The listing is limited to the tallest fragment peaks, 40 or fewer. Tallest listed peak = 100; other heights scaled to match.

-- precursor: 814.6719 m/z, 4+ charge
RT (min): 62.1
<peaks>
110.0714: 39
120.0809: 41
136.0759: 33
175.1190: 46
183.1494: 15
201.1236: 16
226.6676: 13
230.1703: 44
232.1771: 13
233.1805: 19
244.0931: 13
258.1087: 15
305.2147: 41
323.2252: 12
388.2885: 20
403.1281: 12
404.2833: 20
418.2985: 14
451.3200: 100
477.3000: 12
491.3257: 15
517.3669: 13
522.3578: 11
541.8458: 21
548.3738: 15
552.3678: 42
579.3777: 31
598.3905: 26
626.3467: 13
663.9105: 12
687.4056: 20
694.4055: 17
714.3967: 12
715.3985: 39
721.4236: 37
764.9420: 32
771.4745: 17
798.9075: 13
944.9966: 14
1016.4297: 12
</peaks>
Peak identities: 451.3200 (y1 +K(+304.21)), 522.3578 (y2 +A), 579.3777 (y3 +G), 694.4055 (y4 +D), 491.3257 (b3++ +(+304.21)-K(+304.21)LM), 541.8458 (b4++ +T), 598.3905 (b5++ +I), 663.9105 (b6++ +M), 721.4236 (b7++ +D), 764.9420 (b8++ +S), 944.9966 (b11++ +MND), 244.0931 (internal-DGA), 305.2147 (cleaved tag)
Peptide candidates:
1. (+304.21)-K(+304.21)LMTIMDSMNDQELDSTDGAK(+304.21) (confidence 98%)
Chemical formula: C118[13C]21H234N28[15N]6O47S3
Calculated mass: 3254.6654 Da
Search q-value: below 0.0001
Protein match: Signal recognition particle subunit SRP54 (SRP54, P61011)
Position in protein: 374-394
Taxon: Homo sapiens
Measured neutral mass: 3254.658 Da

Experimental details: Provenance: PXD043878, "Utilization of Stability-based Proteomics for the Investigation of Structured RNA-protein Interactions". The biological material was derived from Homo sapiens. Enzymatic digestion was performed using trypsin. Acquisition: HCD on Orbitrap Exploris 480.